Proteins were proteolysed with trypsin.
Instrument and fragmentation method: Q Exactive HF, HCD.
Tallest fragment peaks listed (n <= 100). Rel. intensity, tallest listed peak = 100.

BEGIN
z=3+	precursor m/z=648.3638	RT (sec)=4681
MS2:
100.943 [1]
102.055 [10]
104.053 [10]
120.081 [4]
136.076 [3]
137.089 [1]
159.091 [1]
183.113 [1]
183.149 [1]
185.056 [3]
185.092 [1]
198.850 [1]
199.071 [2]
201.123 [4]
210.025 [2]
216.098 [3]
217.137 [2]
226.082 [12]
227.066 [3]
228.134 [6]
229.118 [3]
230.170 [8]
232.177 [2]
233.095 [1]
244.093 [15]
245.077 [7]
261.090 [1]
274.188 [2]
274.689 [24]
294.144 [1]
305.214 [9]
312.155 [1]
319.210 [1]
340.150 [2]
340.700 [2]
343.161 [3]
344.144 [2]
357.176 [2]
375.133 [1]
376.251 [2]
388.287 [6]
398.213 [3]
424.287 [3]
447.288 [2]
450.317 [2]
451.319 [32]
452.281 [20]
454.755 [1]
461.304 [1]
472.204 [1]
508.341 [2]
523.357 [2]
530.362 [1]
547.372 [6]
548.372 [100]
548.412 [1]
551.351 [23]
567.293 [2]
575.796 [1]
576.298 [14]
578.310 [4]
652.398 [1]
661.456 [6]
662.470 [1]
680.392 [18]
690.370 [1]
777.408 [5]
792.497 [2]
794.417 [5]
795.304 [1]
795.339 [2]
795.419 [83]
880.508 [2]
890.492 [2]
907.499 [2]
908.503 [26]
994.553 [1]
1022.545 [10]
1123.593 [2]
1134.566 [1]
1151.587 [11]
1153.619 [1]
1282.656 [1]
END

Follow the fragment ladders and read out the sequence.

Taking the precursor at m/z 648.3638 with its charge of 3+, we get a neutral mass of 1942.070 Da.

y-ion series, C-terminus onward, starting at 19.018 (water plus a proton):
y1 451.319: +432.301 = K(+304.21)
y2 548.372: +97.053 = P
y3 661.456: +113.084 = L/I
y4 792.497: +131.041 = M
Taking the last y ion from MH+ leaves 1150.58 = an unresolved gap

Stepping through the b ions from the N-terminus, beginning from a proton (1.007):
b1 452.281: +451.274 = F with the terminal +304.21
b2 551.351: +99.070 = V
b3 680.392: +129.041 = E
b4 795.419: +115.027 = D
b5 908.503: +113.084 = L/I
b6 1022.545: +114.042 = N
b7 1151.587: +129.042 = E

We match the spectrum to [TMTpro]-FVEDLNEMLPK[TMTpro], calculated mass 1942.073 Da. The ladders do not distinguish L from I.

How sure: 0.99
Annotated peaks:
548.372 y2+
795.419 b4+
451.319 y1+
908.503 b5+
274.689 y2++
551.351 b2+
452.281 b1+
680.392 b3+
244.093 int(NE)
226.082 int(NE-H2O)
1151.587 b7+
102.055 E immonium
1022.545 b6+
104.053 M immonium
305.214 cleaved tag
245.077 int(ED)
228.134 int(LN)
661.456 y3+
777.408 b4-H2O+
120.081 F immonium
201.123 int(VE-CO)
229.118 int(VE)
216.098 int(NE-CO)
227.066 int(ED-H2O)
424.287 a1+
343.161 int(DLN)
344.144 int(VED)
880.508 a5+
1123.593 a7+
523.357 a2+
357.176 int(LNE)
792.497 y4+
890.492 b5-H2O+
233.095 int(EM-CO)
472.204 int(EDLN)
375.133 int(NEM)
261.090 int(EM)
1134.566 b7-NH3+
652.398 a3+
994.553 a6+
530.362 y2-H2O+